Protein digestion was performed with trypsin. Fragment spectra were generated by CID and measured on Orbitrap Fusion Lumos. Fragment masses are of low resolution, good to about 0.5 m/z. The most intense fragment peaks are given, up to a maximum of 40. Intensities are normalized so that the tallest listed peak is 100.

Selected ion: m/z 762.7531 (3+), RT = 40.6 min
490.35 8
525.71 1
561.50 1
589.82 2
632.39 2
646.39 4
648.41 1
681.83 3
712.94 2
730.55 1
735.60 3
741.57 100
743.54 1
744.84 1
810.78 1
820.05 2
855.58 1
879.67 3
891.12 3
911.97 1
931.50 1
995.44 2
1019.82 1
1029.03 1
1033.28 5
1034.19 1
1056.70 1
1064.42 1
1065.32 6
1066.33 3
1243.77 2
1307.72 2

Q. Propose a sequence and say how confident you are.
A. {"[TMT6plex]-GYGK[TMT6plex]DAAGIAM[Oxidation]EAIAFAR": "99%"}

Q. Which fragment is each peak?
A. b9++ at 646.39 | b10++ at 681.83

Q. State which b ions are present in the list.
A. b9 and b10.